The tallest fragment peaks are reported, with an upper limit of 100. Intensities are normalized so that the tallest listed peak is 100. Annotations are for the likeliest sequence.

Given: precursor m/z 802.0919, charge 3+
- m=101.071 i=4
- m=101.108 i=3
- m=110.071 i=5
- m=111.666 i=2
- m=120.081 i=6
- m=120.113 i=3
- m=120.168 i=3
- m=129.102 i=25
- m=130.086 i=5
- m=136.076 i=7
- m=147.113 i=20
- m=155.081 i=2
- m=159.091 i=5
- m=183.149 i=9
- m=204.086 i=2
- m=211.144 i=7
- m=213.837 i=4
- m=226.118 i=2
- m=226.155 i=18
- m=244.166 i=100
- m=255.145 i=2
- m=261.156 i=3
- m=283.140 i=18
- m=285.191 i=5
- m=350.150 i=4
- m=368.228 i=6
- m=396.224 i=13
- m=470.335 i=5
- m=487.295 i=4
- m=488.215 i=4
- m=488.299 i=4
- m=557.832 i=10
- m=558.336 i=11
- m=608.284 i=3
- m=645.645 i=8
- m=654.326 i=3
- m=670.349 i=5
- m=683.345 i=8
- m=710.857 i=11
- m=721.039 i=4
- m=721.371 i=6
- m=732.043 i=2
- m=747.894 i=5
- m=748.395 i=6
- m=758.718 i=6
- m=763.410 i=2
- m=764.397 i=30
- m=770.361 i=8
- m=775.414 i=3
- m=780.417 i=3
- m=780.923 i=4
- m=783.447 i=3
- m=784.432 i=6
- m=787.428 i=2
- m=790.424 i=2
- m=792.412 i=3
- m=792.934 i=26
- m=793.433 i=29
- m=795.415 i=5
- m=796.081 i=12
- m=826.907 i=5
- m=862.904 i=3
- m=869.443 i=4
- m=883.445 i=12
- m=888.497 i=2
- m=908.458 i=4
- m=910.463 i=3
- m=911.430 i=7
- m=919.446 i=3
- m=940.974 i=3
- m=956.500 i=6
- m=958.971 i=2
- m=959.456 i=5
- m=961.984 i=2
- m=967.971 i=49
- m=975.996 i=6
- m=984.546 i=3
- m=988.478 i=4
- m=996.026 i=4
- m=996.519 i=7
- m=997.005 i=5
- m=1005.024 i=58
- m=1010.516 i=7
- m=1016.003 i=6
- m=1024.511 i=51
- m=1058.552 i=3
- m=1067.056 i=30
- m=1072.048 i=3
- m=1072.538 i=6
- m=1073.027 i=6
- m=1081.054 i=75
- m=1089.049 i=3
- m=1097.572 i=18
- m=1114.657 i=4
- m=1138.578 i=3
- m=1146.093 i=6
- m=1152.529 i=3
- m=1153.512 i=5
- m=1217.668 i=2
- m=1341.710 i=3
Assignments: y1 +K = 147.113, y2 +P = 244.166, y4 +LI = 470.335, y8 = 984.546, y13²⁺ = 763.410, y17²⁺ = 956.500, y18²⁺ +P = 1005.024, y20²⁺ +GQ = 1097.572, y20³⁺ = 732.043, y21²⁺ +P = 1146.093, y21³⁺ = 764.397, b2 +LP = 211.144, b4 +GQ = 396.224, b8 = 748.395, b14²⁺ = 710.857, b17²⁺ +WNV = 910.463, b18²⁺ +D = 967.971, b19²⁺ +L = 1024.511, b20²⁺ +I = 1081.054, y1-H2O = 129.102, y1-NH3 = 130.086, y2-H2O = 226.155, y18-H2O²⁺ = 996.026, y18-NH3²⁺ = 996.519, y20-NH3²⁺ = 1089.049, b10-NH3 = 919.446, b18-H2O²⁺ = 958.971, b18-NH3²⁺ = 959.456, b19-NH3²⁺ = 1016.003, b20-H2O²⁺ = 1072.048, b20-NH3²⁺ = 1072.538, a2 = 183.149, a4 = 368.228, parent-H2O³⁺ = 796.081, int PG = 155.081, int QP = 226.118, int PGQ = 283.140, Imm-Q = 101.071, Imm-K = 101.108, Imm-W = 159.091
Assignment: LPGQPPASMGRGRDWNVDLIPK - near certain
Molecular formula: C106H170N32O30S
Monoisotopic mass: 2403.2481 Da
Matched intensity: 64%
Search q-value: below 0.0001
Species: Mus musculus
Observed mass: 2403.254 Da

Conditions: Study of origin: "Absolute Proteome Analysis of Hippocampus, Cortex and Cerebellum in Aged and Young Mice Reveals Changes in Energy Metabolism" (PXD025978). Organism of origin: Mus musculus. Recorded for this sample: strain: C57BL/10J; extract: SDS lysate, MED FASP LysC and trypsin digest. Proteins were digested with trypsin. Run on Q Exactive HF, fragmented with HCD.